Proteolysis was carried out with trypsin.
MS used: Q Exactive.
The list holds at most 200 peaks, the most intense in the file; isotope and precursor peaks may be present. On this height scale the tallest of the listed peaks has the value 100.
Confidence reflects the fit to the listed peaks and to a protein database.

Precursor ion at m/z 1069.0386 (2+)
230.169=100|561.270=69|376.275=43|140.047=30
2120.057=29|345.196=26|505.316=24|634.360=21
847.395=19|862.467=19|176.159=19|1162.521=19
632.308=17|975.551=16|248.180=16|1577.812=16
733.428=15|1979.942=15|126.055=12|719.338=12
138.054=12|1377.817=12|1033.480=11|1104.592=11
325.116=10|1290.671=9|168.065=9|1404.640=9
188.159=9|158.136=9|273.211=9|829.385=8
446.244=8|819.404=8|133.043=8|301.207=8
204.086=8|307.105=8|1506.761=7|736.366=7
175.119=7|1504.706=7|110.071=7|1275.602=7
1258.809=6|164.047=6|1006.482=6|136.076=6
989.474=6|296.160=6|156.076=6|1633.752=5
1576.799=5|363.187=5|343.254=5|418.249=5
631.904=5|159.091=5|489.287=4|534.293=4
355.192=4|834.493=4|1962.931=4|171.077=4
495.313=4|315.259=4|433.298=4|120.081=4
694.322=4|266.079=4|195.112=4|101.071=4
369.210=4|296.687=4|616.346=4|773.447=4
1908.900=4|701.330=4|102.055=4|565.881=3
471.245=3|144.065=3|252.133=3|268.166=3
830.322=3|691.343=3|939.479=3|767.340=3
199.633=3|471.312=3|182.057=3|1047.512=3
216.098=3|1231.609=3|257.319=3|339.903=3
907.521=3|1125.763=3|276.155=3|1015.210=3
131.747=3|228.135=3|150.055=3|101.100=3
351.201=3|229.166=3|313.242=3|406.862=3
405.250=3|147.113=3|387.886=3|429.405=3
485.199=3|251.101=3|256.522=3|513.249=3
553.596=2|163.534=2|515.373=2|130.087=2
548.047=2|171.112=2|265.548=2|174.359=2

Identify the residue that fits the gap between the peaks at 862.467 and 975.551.
The gap is 113.084, which matches leucine or isoleucine (L/I), residue mass 113.084.

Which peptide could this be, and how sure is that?
[+229.1629]-DTDASQWEIEVEEK[+229.1629] 99%

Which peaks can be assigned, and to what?
376.275 y1, 505.316 y2, 634.360 y3, 733.428 y4, 862.467 y5, 975.551 y6, 1104.592 y7, 1290.671 y8, 1576.799 y11, 345.196 b1, 446.244 b2, 561.270 b3, 632.308 b4, 719.338 b5, 847.395 b6, 1033.480 b7, 1162.521 b8, 1275.602 b9, 1404.640 b10, 616.346 y3-18, 701.330 b5-18, 829.385 b6-18, 418.249 a2, 691.343 a5, 819.404 a6, 216.098 int SQ, 471.245 int EIEV, 101.071 immonium Q, 102.055 immonium E, 159.091 immonium W, 230.169 cleaved tag

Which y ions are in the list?
y1, y2, y3, y4, y5, y6, y7, y8 and y11.